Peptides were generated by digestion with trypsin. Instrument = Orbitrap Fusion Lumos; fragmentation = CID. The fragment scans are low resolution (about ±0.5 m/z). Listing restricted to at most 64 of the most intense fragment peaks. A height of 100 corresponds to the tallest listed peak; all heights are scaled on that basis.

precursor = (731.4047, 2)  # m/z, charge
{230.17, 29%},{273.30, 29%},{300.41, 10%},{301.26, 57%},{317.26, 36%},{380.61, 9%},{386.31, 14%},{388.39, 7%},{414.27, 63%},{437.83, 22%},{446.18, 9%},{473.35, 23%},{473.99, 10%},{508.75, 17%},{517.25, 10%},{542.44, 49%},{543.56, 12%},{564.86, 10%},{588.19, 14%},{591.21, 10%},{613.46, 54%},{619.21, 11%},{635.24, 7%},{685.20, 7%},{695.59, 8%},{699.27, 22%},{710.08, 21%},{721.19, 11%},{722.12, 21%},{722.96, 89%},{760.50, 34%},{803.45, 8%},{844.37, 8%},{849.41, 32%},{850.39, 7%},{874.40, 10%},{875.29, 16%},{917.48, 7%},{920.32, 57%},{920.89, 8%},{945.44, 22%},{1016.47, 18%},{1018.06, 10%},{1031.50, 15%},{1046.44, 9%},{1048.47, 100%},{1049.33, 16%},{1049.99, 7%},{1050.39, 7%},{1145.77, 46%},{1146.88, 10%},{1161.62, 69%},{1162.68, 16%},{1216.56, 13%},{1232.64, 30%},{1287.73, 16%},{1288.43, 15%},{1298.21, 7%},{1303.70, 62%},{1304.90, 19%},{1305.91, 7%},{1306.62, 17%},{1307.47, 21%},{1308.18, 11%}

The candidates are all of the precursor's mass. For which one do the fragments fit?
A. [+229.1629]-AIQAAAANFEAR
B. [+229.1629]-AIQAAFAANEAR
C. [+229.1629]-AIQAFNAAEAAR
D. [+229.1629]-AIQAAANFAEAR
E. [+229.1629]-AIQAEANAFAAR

C

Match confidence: 99%
Fragment assignments: [(317.26, "y3"), (446.18, "y4"), (517.25, "y5"), (588.19, "y6"), (849.41, "y8"), (920.32, "y9"), (1048.47, "y10"), (1161.62, "y11"), (301.26, "b1"), (414.27, "b2"), (542.44, "b3"), (613.46, "b4"), (760.50, "b5"), (874.40, "b6"), (945.44, "b7"), (1016.47, "b8"), (1145.77, "b9"), (1216.56, "b10"), (1287.73, "b11"), (685.20, "y7-17"), (1031.50, "y10-17"), (273.30, "a1"), (386.31, "a2"), (917.48, "a7"), (543.56, "b3 iso1"), (850.39, "y8 iso1"), (1049.33, "y10 iso1"), (1146.88, "b9 iso1"), (1162.68, "y11 iso1")]